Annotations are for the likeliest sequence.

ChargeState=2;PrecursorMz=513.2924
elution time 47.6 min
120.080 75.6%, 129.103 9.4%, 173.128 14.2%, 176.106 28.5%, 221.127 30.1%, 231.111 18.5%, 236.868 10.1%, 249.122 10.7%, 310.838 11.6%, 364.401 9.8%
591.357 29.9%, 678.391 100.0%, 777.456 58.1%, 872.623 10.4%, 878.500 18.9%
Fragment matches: 591.357 -> y5, 678.391 -> y6, 777.456 -> y7, 878.500 -> y8, 249.122 -> b2, 231.111 -> b2-H2O, 221.127 -> a2, 120.080 -> F immonium
ID: FTVSGFIVR - confident, 99%
Theoretical neutral mass: 1024.5706 Da
Mass error: -0.3 ppm
Matched intensity: 78%
Cleavages seen: 4 of 8
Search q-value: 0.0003
Observed mass: 1024.570 Da

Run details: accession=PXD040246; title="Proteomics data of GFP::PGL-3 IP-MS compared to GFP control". The sample was taken from Caenorhabditis elegans. Conditions of this sample: material: embryos; treatment: heat stress (26 °C); extract: GFP-Trap immunoprecipitation. The peptides result from digestion with trypsin. Mass spectrometer Orbitrap Exploris 480, fragmentation HCD.